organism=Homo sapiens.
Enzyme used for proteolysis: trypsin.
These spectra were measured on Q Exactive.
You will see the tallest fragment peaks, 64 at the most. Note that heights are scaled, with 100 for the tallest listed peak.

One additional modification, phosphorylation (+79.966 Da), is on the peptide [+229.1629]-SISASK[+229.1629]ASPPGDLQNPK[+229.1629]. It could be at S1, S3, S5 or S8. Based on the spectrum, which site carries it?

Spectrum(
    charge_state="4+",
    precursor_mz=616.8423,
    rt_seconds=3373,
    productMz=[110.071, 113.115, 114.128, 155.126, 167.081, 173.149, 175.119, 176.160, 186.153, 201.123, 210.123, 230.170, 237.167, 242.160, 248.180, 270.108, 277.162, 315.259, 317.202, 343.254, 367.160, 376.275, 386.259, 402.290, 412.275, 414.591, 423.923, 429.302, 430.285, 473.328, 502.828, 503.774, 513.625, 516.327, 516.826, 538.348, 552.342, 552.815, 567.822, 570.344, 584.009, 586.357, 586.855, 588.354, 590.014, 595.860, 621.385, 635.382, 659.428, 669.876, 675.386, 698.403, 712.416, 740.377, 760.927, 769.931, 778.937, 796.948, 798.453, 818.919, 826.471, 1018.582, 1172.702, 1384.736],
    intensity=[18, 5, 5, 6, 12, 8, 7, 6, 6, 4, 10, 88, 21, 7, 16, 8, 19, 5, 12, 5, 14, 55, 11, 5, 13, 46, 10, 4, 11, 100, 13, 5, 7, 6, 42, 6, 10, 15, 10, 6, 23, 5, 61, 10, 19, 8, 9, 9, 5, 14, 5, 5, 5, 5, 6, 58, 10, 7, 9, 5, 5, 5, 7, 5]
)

What is seen for b_6++ at 516.826, b_7++ at 552.342 and b_5 at 675.386 fits S8 and does not fit S5. Take b_6++ at 516.826, b_7++ at 552.342 and b_4 at 588.354: this evidence fits S8 and not S3. b_1 at 317.202, b_2 at 430.285 and b_6++ at 516.826 can be matched with the modification on S8, but not with it on S1. [+229.1629]-SISASK[+229.1629]AS[+79.9663]PPGDLQNPK[+229.1629], modified at S8.

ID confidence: 99%
Peak annotations: y_2 at 473.33, cleaved tag at 230.17, b_8-H3PO4++ at 586.86, b_12-H3PO4++ at 769.93, y_1 at 376.28, b_6++ at 516.83, y_2++ at 237.17, internal-PPGD at 367.16, b_2-H2O at 412.28, b_1 at 317.20, b_2 at 430.29, b_4 at 588.35, b_7++ at 552.34, b_9-H3PO4++ at 635.38, internal-PGD at 270.11, b_8-H3PO4 at 1172.70, b_4-H2O at 570.34, b_5 at 675.39, b_11-H3PO4++ at 712.42, a_2 at 402.29, b_13-H3PO4++ at 826.47, y_4-NH3 at 698.40, b_12++ at 818.92, internal-K[+229.1629]A at 429.30, internal-IS at 201.12